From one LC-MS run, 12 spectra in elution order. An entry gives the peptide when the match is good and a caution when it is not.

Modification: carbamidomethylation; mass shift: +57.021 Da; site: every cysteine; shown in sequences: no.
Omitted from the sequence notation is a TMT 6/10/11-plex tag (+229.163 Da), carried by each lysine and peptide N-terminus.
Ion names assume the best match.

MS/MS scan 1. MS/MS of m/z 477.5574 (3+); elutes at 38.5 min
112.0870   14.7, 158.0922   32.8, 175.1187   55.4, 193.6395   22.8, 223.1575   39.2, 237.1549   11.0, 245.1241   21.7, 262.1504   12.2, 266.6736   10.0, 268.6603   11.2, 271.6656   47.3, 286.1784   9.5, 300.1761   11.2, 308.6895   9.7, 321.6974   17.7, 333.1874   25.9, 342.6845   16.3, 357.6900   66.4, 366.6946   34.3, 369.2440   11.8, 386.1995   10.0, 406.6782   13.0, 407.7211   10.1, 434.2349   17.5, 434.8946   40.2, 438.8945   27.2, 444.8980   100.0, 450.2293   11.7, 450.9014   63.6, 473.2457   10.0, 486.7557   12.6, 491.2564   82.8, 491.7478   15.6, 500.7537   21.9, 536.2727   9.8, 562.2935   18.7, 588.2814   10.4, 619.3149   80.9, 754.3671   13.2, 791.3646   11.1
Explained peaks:
* 175.1187 = y1 +R
* 262.1504 = y2 +S
* 333.1874 = y3 +A
* 434.2349 = y4 +T
* 491.2564 = y5 +G
* 562.2935 = y6 +A
* 619.3149 = y7 +G
* 791.3646 = y9 +GD
* 193.6395 = b1++ +R
* 237.1549 = b2++ +S
* 406.6782 = b5++ +S[Phospho]GD
* 158.0922 = y1-NH3
* 245.1241 = y2-NH3
* 473.2457 = y5-H2O
* 271.6656 = b3-H3PO4++
* 300.1761 = b4-H3PO4++
* 357.6900 = b5-H3PO4++
* 386.1995 = b6-H3PO4++
* 450.2293 = b8-H3PO4++
* 500.7537 = b9-H3PO4++
* 536.2727 = b10-H3PO4++
* 444.8980 = precursor-H3PO4+++
* 112.0870 = immonium R-NH3
Leading candidate: RSS[Phospho]GDGAGTASR (0.90); or RS[Phospho]SGDGAGTASR (0.10)
The peaks do not settle the modification site.
Mass error: -0.7 ppm
Share of listed intensity explained: 67%
Cleavages seen: 10 of 11
Order taken from the database: G4-D5

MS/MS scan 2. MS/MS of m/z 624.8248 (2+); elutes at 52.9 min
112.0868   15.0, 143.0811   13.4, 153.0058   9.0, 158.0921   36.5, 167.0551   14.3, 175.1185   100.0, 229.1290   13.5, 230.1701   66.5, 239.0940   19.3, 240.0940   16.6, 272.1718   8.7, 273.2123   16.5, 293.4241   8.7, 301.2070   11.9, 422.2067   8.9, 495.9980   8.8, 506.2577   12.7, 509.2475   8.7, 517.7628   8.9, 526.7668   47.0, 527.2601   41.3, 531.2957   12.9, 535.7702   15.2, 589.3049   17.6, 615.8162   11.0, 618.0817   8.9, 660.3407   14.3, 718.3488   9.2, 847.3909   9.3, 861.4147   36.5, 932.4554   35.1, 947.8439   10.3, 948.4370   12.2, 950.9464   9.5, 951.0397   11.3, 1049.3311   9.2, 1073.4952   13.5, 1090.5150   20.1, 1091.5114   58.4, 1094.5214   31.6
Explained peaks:
* 175.1185 = y1 +R
* 589.3049 = y7
* 718.3488 = y8 +E
* 847.3909 = y9 +E
* 948.4370 = y10 +T
* 301.2070 = b1 +A
* 531.2957 = b3 +TE
* 660.3407 = b4 +E
* 861.4147 = b7 +GSG
* 932.4554 = b8 +A
* 158.0921 = y1-NH3
* 229.1290 = y2-NH3
* 273.2123 = a1
* 615.8162 = precursor-H2O++
* 143.0811 = AA internal
* 112.0868 = immonium R-NH3
* 230.1701 = tag ion
Leading candidate: ATEEGSGAAAR (0.99)
Mass error: +3.3 ppm
Share of listed intensity explained: 52%
Cleavages seen: 7 of 10
Order taken from the database: G5-G7

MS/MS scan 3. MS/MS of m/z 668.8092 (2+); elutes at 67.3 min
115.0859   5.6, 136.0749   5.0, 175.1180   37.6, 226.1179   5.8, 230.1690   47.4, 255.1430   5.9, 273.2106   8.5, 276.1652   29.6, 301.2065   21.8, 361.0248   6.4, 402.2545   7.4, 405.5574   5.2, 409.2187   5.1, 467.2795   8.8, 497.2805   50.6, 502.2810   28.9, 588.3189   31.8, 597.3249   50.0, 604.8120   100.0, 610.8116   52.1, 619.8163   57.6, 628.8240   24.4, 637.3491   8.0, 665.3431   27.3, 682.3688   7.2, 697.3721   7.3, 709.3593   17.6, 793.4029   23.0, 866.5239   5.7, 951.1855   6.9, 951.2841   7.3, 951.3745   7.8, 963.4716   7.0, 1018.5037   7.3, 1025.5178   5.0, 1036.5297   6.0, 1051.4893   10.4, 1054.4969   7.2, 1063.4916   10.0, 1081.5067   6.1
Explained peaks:
* 175.1180 = y1 +R
* 276.1652 = y2 +T
* 301.2065 = b1 +A
* 502.2810 = b3 +SN
* 665.3431 = b4 +Y
* 793.4029 = b5 +Q
* 963.4716 = b7-H3PO4
* 273.2106 = a1
* 637.3491 = a4
* 619.8163 = precursor-H3PO4++
* 136.0749 = immonium Y
* 230.1690 = tag ion
Leading candidate: ASNYQST[Phospho]TR (0.65); or ASNYQS[Phospho]TTR (0.30)
The peaks do not settle the modification site.

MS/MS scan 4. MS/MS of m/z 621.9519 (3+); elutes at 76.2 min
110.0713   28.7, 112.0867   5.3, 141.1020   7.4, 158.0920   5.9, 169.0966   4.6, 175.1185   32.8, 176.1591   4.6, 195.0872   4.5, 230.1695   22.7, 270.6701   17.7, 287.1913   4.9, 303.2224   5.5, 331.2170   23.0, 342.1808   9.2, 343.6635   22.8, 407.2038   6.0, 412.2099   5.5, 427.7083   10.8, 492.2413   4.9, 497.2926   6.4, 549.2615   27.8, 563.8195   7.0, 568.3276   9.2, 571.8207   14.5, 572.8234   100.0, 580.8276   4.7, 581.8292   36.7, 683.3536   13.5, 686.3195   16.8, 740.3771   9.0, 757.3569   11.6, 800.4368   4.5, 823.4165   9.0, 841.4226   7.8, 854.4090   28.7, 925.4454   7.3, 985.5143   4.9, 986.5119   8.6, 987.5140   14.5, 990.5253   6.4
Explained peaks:
* 175.1185 = y1 +R
* 492.2413 = y4 +STE
* 549.2615 = y5 +G
* 686.3195 = y6 +H
* 343.6635 = y6++
* 757.3569 = y7 +A
* 854.4090 = y8 +P
* 427.7083 = y8++
* 925.4454 = y9 +A
* 331.2170 = b1 +T
* 158.0920 = y1-NH3
* 497.2926 = b3-H3PO4
* 568.3276 = b4-H3PO4
* 683.3536 = b5-H3PO4
* 740.3771 = b6-H3PO4
* 841.4226 = b7-H3PO4
* 303.2224 = a1
* 141.1020 = AP-CO internal
* 169.0966 = AP internal
* 195.0872 = HG internal
* 110.0713 = immonium H
* 112.0867 = immonium R-NH3
* 230.1695 = tag ion
Leading candidate: TPS[Phospho]ADGTAPAHGSTER (0.95)
Mass error: -1.3 ppm
Share of listed intensity explained: 55%
Cleavages seen: 8 of 15
Order taken from the database: P2-T7, S13-E15

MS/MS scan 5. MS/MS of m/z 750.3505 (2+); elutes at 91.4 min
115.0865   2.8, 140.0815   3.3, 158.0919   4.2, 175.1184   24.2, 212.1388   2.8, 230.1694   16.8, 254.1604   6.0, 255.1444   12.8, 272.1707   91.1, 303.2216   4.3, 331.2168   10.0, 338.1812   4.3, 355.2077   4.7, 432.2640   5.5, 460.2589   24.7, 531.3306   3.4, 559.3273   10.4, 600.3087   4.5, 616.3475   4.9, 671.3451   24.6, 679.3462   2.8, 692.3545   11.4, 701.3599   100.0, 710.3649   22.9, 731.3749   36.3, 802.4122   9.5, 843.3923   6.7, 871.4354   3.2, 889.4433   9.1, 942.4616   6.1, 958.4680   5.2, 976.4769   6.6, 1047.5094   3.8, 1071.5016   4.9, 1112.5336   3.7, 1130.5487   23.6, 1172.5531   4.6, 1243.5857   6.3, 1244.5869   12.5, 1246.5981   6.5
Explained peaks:
* 175.1184 = y1 +R
* 272.1707 = y2 +P
* 331.2168 = b1 +T
* 460.2589 = b2 +E
* 559.3273 = b3 +V
* 616.3475 = b4 +G
* 731.3749 = b5 +D
* 802.4122 = b6 +A
* 889.4433 = b7 +S
* 976.4769 = b8 +S
* 1047.5094 = b9 +A
* 158.0919 = y1-NH3
* 254.1604 = y2-H2O
* 255.1444 = y2-NH3
* 355.2077 = y3-H3PO4
* 600.3087 = y6-H3PO4
* 671.3451 = y7-H3PO4
* 843.3923 = y9-H3PO4
* 942.4616 = y10-H3PO4
* 1071.5016 = y11-H3PO4
* 871.4354 = b7-H2O
* 958.4680 = b8-H2O
* 1130.5487 = b10-H3PO4
* 303.2216 = a1
* 432.2640 = a2
* 531.3306 = a3
* 701.3599 = precursor-H3PO4++
* 230.1694 = tag ion
Leading candidate: TEVGDASSAT[Phospho]PR (0.99)
Mass error: -0.2 ppm
Share of listed intensity explained: 85%
Cleavages seen: 11 of 11
Order taken from the database: none

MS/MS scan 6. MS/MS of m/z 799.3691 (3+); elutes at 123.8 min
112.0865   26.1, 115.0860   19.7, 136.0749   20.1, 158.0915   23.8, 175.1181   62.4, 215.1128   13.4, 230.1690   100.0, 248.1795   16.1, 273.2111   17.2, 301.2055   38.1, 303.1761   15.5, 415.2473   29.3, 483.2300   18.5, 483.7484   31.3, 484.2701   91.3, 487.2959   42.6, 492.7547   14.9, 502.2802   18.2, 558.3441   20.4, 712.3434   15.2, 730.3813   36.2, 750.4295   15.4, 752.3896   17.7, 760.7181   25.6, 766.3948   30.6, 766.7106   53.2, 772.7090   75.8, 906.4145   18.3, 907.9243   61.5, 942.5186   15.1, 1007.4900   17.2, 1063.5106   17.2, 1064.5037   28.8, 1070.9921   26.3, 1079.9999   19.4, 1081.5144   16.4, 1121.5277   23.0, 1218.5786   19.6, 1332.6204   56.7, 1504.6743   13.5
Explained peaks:
* 175.1181 = y1 +R
* 303.1761 = y3 +AG
* 487.2959 = y5 +AL
* 730.3813 = y8 +GGE
* 1007.4900 = y11 +GGY
* 1064.5037 = y12 +G
* 1121.5277 = y13 +G
* 1218.5786 = y14 +P
* 1332.6204 = y16 +GG
* 1504.6743 = y18 +GD
* 907.9243 = y21++ +PGR
* 301.2055 = b1 +A
* 415.2473 = b2 +N
* 158.0915 = y1-NH3
* 215.1128 = y2-NH3
* 484.2701 = b3-H3PO4
* 483.7484 = b8-H3PO4++
* 906.4145 = b19-H3PO4++
* 273.2111 = a1
* 766.7106 = precursor-H3PO4+++
* 483.2300 = PGRGD internal
* 112.0865 = immonium R-NH3
* 136.0749 = immonium Y
* 230.1690 = tag ion
Leading candidate: ANS[Phospho]PGRGDGGPGGGGYGGEALAGR (0.99)
Mass error: -0.6 ppm
Share of listed intensity explained: 70%
Cleavages seen: 13 of 23
Order taken from the database: P4-R6, G7-D8, G14-Y16, G17-E19, A20-L21, A22-G23

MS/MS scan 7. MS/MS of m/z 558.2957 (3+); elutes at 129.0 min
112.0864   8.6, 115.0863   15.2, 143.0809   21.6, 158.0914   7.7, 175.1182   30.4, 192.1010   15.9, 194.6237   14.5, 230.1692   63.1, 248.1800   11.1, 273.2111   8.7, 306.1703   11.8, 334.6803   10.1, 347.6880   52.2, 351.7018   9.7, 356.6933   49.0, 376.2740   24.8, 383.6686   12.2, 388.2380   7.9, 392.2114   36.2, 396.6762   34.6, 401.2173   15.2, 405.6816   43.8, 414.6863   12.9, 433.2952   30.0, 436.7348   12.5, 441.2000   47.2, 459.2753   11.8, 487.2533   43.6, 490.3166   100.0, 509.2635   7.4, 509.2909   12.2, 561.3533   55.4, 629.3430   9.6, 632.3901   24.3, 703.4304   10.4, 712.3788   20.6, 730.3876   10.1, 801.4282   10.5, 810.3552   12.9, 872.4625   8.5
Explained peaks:
* 376.2740 = y1 +K
* 433.2952 = y2 +G
* 490.3166 = y3 +G
* 561.3533 = y4 +A
* 632.3901 = y5 +A
* 703.4304 = y6 +A
* 388.2380 = b2 +SA
* 459.2753 = b3 +A
* 629.3430 = b5-H3PO4
* 730.3876 = b6-H3PO4
* 810.3552 = b6-H2O
* 801.4282 = b7-H3PO4
* 872.4625 = b8-H3PO4
* 230.1692 = tag ion
Leading candidate: SAAS[Phospho]TTAAAAAGGK (0.90); or SAAST[Phospho]TAAAAAGGK (0.10)
The peaks do not settle the modification site.
Mass error: +3.2 ppm
Share of listed intensity explained: 40%
Cleavages seen: 8 of 13
Order taken from the database: S1-A2, S4-A8

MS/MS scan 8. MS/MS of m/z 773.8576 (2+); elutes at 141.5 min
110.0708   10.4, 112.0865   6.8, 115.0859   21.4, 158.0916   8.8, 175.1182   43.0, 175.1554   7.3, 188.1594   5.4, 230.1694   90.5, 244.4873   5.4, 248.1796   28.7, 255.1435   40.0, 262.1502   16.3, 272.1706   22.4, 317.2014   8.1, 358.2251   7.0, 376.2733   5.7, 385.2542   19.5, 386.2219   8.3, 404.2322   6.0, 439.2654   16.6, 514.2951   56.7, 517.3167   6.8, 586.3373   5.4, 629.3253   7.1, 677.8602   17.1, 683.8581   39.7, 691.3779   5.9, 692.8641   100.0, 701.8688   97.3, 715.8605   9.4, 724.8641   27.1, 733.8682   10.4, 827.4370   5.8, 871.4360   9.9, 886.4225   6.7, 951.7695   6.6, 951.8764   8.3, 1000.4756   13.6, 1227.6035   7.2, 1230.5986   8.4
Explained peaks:
* 175.1182 = y1 +R
* 272.1706 = y2 +P
* 385.2542 = y3 +I
* 514.2951 = y4 +E
* 629.3253 = y5 +D
* 317.2014 = b1 +S
* 404.2322 = b2 +S
* 517.3167 = b3 +L
* 158.0916 = y1-NH3
* 255.1435 = y2-NH3
* 386.2219 = b2-H2O
* 586.3373 = b4-H3PO4
* 724.8641 = precursor-H3PO4++
* 112.0865 = immonium R-NH3
* 230.1694 = tag ion
Leading candidate: SSLS[Phospho]SM[Oxidation]DEIPR (0.75); or SSLSS[Phospho]M[Oxidation]DEIPR (0.20)
The peaks do not settle the modification site.

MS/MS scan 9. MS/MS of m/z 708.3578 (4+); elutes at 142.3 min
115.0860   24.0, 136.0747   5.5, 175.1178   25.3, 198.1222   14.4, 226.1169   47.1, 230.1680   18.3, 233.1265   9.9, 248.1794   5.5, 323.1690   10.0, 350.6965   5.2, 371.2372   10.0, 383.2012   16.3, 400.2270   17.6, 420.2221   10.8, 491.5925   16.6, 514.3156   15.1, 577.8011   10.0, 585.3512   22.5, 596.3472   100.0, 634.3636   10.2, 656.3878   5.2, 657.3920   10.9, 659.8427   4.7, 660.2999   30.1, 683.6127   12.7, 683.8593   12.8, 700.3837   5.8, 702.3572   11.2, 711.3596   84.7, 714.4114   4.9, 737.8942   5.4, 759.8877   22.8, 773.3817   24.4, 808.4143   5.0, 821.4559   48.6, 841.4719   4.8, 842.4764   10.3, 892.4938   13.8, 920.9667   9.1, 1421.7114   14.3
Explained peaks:
* 175.1178 = y1 +R
* 400.2270 = y3 +PQ
* 596.3472 = y5 +PV
* 821.4559 = y7 +PQ
* 892.4938 = y8 +A
* 660.2999 = b4
* 773.3817 = b5 +L
* 577.8011 = b8++ +PQR
* 383.2012 = y3-NH3
* 1421.7114 = b11-H3PO4
* 711.3596 = b11-H3PO4++
* 759.8877 = b12-H3PO4++
* 808.4143 = b13-H3PO4++
* 920.9667 = b15-H3PO4++
* 683.8593 = precursor-H3PO4++++
* 198.1222 = PQ-CO internal
* 226.1169 = PQ internal
* 323.1690 = PPQ internal
* 420.2221 = PPPQ internal
* 230.1680 = tag ion
Leading candidate: DGEELPQRPST[Phospho]PPPQAPQPVPQR (0.70); or DGEELPQRPS[Phospho]TPPPQAPQPVPQR (0.25)
The peaks do not settle the modification site.

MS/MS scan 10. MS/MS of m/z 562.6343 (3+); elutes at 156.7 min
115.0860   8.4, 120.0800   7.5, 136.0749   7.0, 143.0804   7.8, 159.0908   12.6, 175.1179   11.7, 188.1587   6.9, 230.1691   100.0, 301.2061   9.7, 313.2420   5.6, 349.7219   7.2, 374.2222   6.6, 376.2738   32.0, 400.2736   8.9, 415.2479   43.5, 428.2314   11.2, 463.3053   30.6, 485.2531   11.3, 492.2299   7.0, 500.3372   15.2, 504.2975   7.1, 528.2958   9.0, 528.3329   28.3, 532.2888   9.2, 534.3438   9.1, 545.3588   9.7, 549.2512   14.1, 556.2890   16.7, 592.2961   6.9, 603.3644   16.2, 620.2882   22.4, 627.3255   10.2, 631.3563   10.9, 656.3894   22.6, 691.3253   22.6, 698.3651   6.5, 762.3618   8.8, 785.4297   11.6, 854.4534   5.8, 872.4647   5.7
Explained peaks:
* 376.2738 = y1 +K
* 463.3053 = y2 +S
* 534.3438 = y3 +A
* 301.2061 = b1 +A
* 415.2479 = b2 +N
* 528.3329 = b3 +L
* 656.3894 = b4 +Q
* 785.4297 = b5 +E
* 872.4647 = b6 +S
* 603.3644 = y4-H3PO4
* 854.4534 = b6-H2O
* 500.3372 = a3
* 230.1691 = tag ion
Leading candidate: ANLQESIS[Phospho]ASK (0.98)
Mass error: +0.5 ppm
Share of listed intensity explained: 55%
Cleavages seen: 9 of 10
Order taken from the database: I7-S8

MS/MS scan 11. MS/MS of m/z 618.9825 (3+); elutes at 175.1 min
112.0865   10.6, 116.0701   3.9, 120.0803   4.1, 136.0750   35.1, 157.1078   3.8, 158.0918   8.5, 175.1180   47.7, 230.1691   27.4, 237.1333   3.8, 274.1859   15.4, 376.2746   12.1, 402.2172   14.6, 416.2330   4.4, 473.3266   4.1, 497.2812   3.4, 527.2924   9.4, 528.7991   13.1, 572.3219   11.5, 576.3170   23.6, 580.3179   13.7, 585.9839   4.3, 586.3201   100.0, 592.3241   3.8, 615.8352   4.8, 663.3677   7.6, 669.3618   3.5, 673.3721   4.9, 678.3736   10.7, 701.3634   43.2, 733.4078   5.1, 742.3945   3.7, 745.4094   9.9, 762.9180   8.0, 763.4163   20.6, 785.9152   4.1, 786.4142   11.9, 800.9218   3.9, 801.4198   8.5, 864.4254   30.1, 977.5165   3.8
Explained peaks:
* 175.1180 = y1 +R
* 274.1859 = y2 +V
* 402.2172 = b2 +GD
* 572.3219 = b4 +GL
* 701.3634 = b5 +E
* 864.4254 = b6 +Y
* 977.5165 = b7 +I
* 615.8352 = b9++ +PR
* 157.1078 = y1-H2O
* 158.0918 = y1-NH3
* 527.2924 = y5-H3PO4
* 528.7991 = y9-H3PO4++
* 678.3736 = y12-H3PO4++
* 742.3945 = b12-H3PO4++
* 673.3721 = a5
* 586.3201 = precursor-H3PO4+++
* 112.0865 = immonium R-NH3
* 136.0750 = immonium Y
* 230.1691 = tag ion
Leading candidate: GDGLEYIPRPSS[Phospho]VR (0.75); or GDGLEYIPRPS[Phospho]SVR (0.25)
The peaks do not settle the modification site.

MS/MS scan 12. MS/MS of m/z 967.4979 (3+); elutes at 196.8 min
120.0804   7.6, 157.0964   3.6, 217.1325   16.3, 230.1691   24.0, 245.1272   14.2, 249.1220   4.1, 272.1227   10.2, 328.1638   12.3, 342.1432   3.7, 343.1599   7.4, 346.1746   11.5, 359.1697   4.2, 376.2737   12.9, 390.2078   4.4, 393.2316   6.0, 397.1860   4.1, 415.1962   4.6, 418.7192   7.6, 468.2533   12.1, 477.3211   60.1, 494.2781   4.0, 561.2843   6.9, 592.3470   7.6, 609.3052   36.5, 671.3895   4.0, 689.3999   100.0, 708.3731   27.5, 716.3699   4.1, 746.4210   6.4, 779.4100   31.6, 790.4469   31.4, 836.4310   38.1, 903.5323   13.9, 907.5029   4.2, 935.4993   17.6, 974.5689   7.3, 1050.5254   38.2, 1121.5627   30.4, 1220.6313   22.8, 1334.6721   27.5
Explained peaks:
* 376.2737 = y1 +K
* 477.3211 = y2 +T
* 592.3470 = y3 +D
* 689.3999 = y4 +P
* 790.4469 = y5 +T
* 903.5323 = y6 +L
* 974.5689 = y7 +A
* 393.2316 = b1 +Y
* 494.2781 = b2 +T
* 609.3052 = b3 +D
* 708.3731 = b4 +V
* 779.4100 = b5 +A
* 836.4310 = b6 +G
* 935.4993 = b7 +V
* 1050.5254 = b8 +D
* 1121.5627 = b9 +A
* 1220.6313 = b10 +V
* 1334.6721 = b11 +N
* 671.3895 = y4-H2O
* 907.5029 = a7
* 157.0964 = GV internal
* 217.1325 = PF-CO internal
* 245.1272 = PF internal
* 249.1220 = FT internal
* 272.1227 = GVD internal
* 328.1638 = PFT-H2O internal
* 343.1599 = DVAG internal
* 346.1746 = PFT internal
* 359.1697 = NPF internal
* 120.0804 = immonium F
* 230.1691 = tag ion
Leading candidate: YTDVAGVDAVNPFTSCALTPDTK (0.99)
Mass error: +1.4 ppm
Share of listed intensity explained: 92%
Cleavages seen: 18 of 22
Order taken from the database: P12-C16

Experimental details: Source organism: Chlamydomonas reinhardtii. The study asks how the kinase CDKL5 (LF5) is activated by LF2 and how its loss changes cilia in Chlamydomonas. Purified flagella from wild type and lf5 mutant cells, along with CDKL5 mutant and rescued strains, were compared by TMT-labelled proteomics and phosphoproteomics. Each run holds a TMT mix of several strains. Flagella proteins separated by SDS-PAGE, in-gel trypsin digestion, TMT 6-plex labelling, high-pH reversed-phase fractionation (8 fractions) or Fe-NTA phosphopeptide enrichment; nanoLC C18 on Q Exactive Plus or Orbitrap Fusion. Experimental condition: method: TMT 6-plex, Q Exactive Plus. Proteins were subjected to digestion with trypsin. Spectra were acquired by HCD fragmentation.